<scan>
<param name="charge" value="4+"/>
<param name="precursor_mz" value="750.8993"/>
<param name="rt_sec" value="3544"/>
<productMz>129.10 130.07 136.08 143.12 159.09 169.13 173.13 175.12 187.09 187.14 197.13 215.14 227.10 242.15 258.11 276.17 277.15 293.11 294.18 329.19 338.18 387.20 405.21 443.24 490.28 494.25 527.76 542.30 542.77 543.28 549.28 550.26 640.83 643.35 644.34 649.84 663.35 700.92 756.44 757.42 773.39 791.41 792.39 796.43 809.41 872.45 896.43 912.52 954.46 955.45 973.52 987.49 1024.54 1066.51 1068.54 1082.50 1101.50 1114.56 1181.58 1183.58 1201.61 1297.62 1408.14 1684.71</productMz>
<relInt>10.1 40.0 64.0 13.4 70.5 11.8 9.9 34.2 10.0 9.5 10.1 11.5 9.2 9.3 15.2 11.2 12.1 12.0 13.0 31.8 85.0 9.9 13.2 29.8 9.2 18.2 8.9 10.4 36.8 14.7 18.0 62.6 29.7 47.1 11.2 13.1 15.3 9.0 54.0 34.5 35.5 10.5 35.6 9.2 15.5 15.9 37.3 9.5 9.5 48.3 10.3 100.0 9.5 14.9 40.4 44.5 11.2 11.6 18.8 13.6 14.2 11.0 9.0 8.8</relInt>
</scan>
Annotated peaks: imm(Y) = 136.08, y1 = 175.12, internal LT-CO = 187.14, internal LT-H2O = 197.13, internal LT = 215.14, y3 = 329.19, b6 2+ = 387.20, y4 = 443.24, b3 = 490.28, b8 2+ = 494.25, y5 = 542.30, b9 2+ = 542.77, y11-NH3 2+ = 549.28, b11-H2O 2+ = 640.83, y6 = 643.35, b11 2+ = 649.84, y7 = 756.44, b6 = 773.39, b14-H2O 2+ = 791.41, b7 = 872.45, y9 = 912.52, b8 = 987.49, y12 = 1201.61
First choice: [+57.0215]-YRIPADVDPLTITSSLSSDGVLTVNGPR
Probability: 70%
Precursor neutral mass: 2999.568 Da

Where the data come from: Organism of origin: Homo sapiens. Experimental condition: material: lens fiber cells; extract: urea-insoluble fraction; lens region: cortex. The protease here was trypsin. Spectra from Q Exactive, fragmentation method HCD.